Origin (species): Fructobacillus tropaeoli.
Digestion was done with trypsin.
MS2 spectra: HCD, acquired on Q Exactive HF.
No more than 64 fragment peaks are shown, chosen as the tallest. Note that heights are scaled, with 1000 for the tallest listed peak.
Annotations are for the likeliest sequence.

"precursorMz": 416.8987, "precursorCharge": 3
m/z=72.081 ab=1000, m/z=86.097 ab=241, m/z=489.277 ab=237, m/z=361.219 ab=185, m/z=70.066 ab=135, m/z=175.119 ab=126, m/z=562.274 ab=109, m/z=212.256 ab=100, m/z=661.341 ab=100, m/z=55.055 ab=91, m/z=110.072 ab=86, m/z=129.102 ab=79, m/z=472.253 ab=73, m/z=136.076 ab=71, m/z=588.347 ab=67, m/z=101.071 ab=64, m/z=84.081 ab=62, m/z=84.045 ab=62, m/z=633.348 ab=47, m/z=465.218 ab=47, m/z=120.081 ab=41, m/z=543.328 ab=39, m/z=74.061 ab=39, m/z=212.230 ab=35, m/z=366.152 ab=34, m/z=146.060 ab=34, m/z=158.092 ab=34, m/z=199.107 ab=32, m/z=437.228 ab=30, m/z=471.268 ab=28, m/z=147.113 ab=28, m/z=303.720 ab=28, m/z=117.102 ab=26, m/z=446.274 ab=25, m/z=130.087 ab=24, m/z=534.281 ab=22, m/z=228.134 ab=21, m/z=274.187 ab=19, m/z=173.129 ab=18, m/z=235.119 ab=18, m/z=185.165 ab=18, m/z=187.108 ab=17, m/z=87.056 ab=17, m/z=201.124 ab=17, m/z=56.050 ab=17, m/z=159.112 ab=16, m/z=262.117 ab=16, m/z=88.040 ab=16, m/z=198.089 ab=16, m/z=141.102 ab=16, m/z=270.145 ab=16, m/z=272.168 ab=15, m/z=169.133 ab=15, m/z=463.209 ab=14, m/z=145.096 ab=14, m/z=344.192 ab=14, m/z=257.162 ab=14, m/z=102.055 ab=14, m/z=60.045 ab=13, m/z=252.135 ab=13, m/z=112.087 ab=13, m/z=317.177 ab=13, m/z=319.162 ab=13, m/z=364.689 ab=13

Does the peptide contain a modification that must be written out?
No modifications to list.

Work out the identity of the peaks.
- y1 +R, 175.119
- y2 +V, 274.187
- y3 +S, 361.219
- y4 +Q, 489.277
- y5 +V, 588.347
- b7, 562.274
- b8 +V, 661.341
- y1-NH3, 158.092
- y2-NH3, 257.162
- y3-NH3, 344.192
- y4-H2O, 471.268
- y4-NH3, 472.253
- a2, 169.133
- a7, 534.281
- a8, 633.348
- internal-SV-CO, 159.112
- internal-SV, 187.108
- internal-VQ, 228.134
- internal-PH, 235.119
- immonium S, 60.045
- immonium P, 70.066
- immonium V, 72.081
- immonium Q-NH3, 84.045
- immonium Q, 101.071
- immonium H, 110.072
- immonium R-NH3, 112.087

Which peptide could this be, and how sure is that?
VPHGGGGVVQSVR
Assignment confidence: confident, 99%